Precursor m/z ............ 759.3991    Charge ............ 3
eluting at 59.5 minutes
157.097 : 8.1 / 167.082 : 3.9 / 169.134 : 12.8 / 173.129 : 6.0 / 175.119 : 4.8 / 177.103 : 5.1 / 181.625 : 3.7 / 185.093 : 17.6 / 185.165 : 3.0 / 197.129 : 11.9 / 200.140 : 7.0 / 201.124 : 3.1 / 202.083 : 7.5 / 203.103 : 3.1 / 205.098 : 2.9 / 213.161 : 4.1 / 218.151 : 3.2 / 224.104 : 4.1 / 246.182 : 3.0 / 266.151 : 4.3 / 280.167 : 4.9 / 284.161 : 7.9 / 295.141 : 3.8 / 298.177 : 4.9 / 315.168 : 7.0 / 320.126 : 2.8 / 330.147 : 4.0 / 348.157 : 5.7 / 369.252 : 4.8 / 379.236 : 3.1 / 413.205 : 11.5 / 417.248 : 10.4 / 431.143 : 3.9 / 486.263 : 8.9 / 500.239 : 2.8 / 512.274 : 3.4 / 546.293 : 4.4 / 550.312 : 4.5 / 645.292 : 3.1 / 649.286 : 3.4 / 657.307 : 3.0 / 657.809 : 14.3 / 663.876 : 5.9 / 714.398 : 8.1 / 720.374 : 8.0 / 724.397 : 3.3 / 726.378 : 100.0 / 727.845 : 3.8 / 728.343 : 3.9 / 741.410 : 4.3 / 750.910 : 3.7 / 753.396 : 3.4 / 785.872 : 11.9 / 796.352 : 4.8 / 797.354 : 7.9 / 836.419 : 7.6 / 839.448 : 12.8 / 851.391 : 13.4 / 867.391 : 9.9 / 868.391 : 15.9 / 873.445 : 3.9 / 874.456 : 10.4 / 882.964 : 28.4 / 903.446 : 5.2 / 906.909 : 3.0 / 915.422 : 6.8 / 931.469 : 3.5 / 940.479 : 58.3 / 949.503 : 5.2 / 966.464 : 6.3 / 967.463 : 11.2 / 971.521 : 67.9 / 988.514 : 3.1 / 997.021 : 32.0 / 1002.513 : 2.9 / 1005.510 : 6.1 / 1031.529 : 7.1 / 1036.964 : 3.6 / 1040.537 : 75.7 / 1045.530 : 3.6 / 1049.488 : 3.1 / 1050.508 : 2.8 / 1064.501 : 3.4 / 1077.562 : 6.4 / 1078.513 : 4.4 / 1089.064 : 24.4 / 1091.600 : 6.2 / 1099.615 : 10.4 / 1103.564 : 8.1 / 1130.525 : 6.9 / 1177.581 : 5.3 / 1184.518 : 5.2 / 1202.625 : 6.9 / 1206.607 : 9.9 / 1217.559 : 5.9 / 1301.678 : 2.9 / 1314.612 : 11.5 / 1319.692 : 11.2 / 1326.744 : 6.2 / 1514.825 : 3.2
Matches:
- VPSIDSYSTGGLKPNTLEGNVK (prob. 99%)
Molecular formula: C99H162N26O35; Precursor error: +2.6 ppm; Share of listed intensity explained: 62%; Bond coverage: 15 of 21; Measured neutral mass: 2275.175 Da
Identified fragments: y21 3+ (726.38) | y20 2+ (1040.54) | y9 (971.52) | y18 2+ (940.48) | y19 2+ (997.02) | y17 2+ (882.96) | y21 2+ (1089.06) | int PS (185.09) | y16 2+ (839.45) | a2 (169.13) | b2 (197.13) | int PSID (413.21) | y4 (417.25) | y10 (1099.62) | y9 2+ (486.26) | y14 2+ (714.40) | int PS-CO (157.10) | b3 (284.16) | y20-H2O 2+ (1031.53) | y13 (1326.74) | int SI-CO (173.13) | y13 2+ (663.88) | b12 (1177.58) | int PSI-H2O (280.17) | int PSI (298.18) | y10 2+ (550.31) | y5 (546.29) | b3-H2O (266.15) | int PS-H2O (167.08) | y18-H2O 2+ (931.47) | b5 (512.27) | b11 (1064.50) | p-H2O 3+ (753.40) | y15 (1514.83) | y19-NH3 2+ (988.51) | int SI (201.12) | b4-H2O (379.24) | y2 (246.18) | int PSIDS (500.24)
Likely co-fragmented peptide: AKLEQLFQDEVAK (2+, m/z 759.91): b2 (200.14) | y2 (218.15) | y7 (836.42) | y8 (949.50) | y9 (1077.56) | y10 (1206.61) | b11 (1301.68) | y11 (1319.69)

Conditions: Sample origin: Cricetulus griseus. For digestion, trypsin was used. Instrument used: Orbitrap Eclipse. Fragmentation used: HCD.